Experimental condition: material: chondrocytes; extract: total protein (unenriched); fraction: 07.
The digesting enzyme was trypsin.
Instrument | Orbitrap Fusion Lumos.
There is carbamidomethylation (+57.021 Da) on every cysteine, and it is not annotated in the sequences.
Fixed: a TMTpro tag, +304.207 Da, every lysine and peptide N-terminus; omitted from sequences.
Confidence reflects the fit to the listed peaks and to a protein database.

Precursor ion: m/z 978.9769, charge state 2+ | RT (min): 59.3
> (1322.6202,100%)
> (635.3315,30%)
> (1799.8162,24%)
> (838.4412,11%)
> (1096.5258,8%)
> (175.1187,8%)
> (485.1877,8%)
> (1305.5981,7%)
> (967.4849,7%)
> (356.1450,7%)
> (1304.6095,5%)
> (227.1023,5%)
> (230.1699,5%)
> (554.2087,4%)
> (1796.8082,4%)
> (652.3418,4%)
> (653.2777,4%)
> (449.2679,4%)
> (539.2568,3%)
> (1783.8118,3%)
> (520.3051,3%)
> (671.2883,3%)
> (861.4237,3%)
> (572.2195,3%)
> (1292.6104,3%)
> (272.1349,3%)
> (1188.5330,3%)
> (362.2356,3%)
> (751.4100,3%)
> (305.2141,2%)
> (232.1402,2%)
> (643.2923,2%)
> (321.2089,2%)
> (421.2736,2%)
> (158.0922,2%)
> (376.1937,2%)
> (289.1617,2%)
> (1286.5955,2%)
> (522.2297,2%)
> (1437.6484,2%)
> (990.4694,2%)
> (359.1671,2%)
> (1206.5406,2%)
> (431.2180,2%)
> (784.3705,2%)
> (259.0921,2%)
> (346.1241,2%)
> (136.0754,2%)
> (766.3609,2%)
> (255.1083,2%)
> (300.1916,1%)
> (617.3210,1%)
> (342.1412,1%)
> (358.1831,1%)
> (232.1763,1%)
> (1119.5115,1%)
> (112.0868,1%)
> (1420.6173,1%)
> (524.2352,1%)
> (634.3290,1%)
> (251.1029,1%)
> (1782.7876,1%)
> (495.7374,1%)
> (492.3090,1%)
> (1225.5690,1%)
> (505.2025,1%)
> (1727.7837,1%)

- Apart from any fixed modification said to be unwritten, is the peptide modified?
  No modification to report.

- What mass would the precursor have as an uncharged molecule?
  The calculation (m/z − 1.00728) × 2 returns 1955.939 Da.

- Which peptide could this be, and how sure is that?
  GSADPEEESVLYSNR, 99%

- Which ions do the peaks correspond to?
  112.0868 immonium R-NH3, 136.0754 immonium Y, 158.0922 y1-NH3, 175.1187 y1, 227.1023 internal PE, 251.1029 internal YS, 259.0921 internal EE, 272.1349 y2-NH3, 289.1617 y2, 300.1916 internal SVL, 305.2141 intact tag, 346.1241 internal EES, 356.1450 internal PEE, 358.1831 y3-H2O, 359.1671 y3-NH3, 362.2356 b1, 376.1937 y3, 421.2736 a2, 449.2679 b2, 485.1877 internal PEEE, 492.3090 a3, 520.3051 b3, 522.2297 y4-NH3, 539.2568 y4, 572.2195 internal PEEES, 617.3210 b4-H2O, 634.3290 y5-H2O, 635.3315 b4, 652.3418 y5, 671.2883 internal PEEESV, 751.4100 y6, 838.4412 y7, 861.4237 b6, 967.4849 y8, 990.4694 b7, 1096.5258 y9, 1119.5115 b8, 1188.5330 b9-H2O, 1206.5406 b9, 1225.5690 y10, 1304.6095 y11-H2O, 1322.6202 y11, 1420.6173 y12-NH3, 1437.6484 y12

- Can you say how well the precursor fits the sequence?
  The mass error is -0.2 ppm, as the calculated m/z is 978.9771.